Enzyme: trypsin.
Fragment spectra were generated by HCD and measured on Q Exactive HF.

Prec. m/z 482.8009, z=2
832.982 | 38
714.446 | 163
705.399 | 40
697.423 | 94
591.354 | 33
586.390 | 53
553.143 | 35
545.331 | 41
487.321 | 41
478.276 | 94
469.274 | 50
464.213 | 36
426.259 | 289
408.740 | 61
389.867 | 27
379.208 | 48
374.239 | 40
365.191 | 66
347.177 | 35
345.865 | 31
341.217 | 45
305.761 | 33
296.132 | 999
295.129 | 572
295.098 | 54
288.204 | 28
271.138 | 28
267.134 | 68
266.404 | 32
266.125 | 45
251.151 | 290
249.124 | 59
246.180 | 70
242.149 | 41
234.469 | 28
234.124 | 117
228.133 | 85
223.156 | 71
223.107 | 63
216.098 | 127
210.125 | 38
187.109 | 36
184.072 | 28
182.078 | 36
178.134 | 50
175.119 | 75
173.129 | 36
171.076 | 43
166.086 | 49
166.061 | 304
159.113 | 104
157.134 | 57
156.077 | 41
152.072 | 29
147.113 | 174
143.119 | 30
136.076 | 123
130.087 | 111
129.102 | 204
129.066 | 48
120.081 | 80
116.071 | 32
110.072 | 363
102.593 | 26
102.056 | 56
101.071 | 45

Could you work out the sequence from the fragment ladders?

The uncharged mass of the precursor at m/z 482.8009 (2+) is 963.587 Da.

The y ladder begins at 19.018 (water plus a proton) and is read from the C-terminus:
y1 147.113: +128.095 = K
y2 246.180: +99.067 = V
y3 374.239: +128.059 = Q
y4 487.321: +113.082 = L/I
y5 586.390: +99.069 = V
y6 714.446: +128.056 = Q
Gap between the last y ion and the whole peptide (MH+): 250.15 = a gap that could be H + L/I

From a start of one proton (1.007), the b ions read from the N-terminal end:
b2 251.151: +250.144 = a gap that could be H + L/I
b3 379.208: +128.057 = Q
b4 478.276: +99.068 = V
b5 591.354: +113.078 = L/I
The gap from the last b ion to the whole peptide (MH+, less water) is 355.23, which corresponds to a gap, left open

That gives [250.144 Da]QVLQVK; these steps do not settle the rest. L stands for leucine or isoleucine, which have the same mass.

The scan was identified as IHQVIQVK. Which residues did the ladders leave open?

250.144: IH, 250.143 by calculation
The whole peptide comes to 963.587 Da, against 963.587 measured.

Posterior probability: 99%
Fragment assignments: y1 (147.113); y2 (246.180); y3 (374.239); y4 (487.321); y5 (586.390); y6 (714.446); y7²⁺ (426.259); b2 (251.151); b3 (379.208); b4 (478.276); b5 (591.354); y1-H2O (129.102); y1-NH3 (130.087); y6-NH3 (697.423); a2 (223.156); internal-QVI (341.217); internal-HQV (365.191); internal-QVIQ (469.274); imm Q (101.071); imm H (110.072)